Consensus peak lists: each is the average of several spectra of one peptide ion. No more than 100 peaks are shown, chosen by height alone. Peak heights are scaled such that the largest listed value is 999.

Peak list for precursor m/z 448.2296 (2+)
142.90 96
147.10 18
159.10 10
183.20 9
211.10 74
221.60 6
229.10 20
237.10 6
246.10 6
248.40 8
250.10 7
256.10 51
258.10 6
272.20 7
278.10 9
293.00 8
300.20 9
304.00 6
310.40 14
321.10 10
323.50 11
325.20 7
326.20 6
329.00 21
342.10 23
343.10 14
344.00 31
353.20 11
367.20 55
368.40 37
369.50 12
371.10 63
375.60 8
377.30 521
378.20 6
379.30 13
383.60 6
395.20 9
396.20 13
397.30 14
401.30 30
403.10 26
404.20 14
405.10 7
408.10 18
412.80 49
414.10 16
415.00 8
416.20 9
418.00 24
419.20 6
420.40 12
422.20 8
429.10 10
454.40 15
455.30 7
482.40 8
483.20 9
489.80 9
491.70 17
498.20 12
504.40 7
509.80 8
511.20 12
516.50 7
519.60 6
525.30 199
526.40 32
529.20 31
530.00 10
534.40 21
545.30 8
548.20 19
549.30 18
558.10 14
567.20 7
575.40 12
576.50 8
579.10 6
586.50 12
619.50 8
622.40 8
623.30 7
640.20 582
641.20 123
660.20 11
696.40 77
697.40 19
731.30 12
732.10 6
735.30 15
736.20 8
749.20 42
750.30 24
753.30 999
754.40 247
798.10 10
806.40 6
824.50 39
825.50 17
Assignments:
367.20	y3
525.30	y5
640.20	y6
753.30	y7
377.30	y7 2+
412.80	y8 2+
142.90	b2
256.10	b3
371.10	b4
529.20	b6
749.20	b8
526.40	y5 isotope
641.20	y6 isotope
750.30	b8 isotope
754.40	y7 isotope
Best hit: AALDASGYK [0.99]
Modified residues: none
Calculated monoisotopic mass: 894.4447 Da
Intensity explained: 73%
Protein: Threonine--tRNA ligase, cytoplasmic (ths1, P87144)
Residues the ladder does not order: A5-S6, G7-Y8

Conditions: organism=Schizosaccharomyces pombe. Fragmentation method: CID. Fragment tolerance: 0.5 m/z.